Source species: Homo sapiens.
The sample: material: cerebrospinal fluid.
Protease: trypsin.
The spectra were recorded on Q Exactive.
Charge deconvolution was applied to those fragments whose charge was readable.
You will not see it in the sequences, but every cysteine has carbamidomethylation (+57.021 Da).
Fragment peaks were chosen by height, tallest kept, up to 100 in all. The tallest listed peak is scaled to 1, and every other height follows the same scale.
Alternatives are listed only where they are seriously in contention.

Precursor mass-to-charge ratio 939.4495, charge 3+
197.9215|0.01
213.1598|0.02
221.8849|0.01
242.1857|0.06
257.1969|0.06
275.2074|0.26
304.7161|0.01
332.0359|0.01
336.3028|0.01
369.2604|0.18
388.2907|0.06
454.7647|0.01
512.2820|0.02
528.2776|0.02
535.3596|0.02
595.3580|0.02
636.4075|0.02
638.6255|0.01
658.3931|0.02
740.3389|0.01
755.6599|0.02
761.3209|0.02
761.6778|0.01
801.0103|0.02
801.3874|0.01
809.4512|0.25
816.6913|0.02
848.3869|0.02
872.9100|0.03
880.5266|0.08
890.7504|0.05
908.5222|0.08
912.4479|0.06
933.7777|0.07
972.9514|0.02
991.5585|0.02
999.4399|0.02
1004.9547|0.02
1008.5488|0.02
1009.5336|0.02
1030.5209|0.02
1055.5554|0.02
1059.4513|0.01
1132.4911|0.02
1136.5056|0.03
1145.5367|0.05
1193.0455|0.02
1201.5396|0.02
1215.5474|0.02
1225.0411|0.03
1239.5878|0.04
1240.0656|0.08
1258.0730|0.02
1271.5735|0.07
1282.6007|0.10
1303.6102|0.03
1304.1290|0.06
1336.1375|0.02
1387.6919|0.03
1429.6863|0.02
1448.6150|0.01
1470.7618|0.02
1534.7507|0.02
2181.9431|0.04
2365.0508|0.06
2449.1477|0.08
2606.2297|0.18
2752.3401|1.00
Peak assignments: {"b2": 213.16, "y2-H2O": 257.20, "y2": 275.21, "b3": 369.26, "y3": 388.29, "b8++": 454.76, "b9++": 528.28, "y4": 535.36, "b5": 595.36, "y5": 636.41, "y13++": 801.39, "b7": 809.45, "a8": 880.53, "b8": 908.52, "p-NH3+++": 933.78, "b9-CH4SO": 991.56, "y8": 1030.52, "b9": 1055.56, "b19-H2O++": 1132.49, "y9": 1145.54, "y20-H2O++": 1215.55, "b21++": 1271.57, "y10": 1282.60, "b12": 1387.69, "y11": 1429.69, "b13": 1534.75, "b20-CH4SO": 2365.05, "b22-CH4SO": 2606.23}
Top candidate: LVRPEVDVM[Oxidation]CTAFHDNEETFLKK plus a sodium ion in place of a proton (+21.982 Da), site not determined, fairly confident, 90%
From protein: Albumin (ALB, P02768)
Protein positions: 139-161
Precursor neutral mass: 2815.327 Da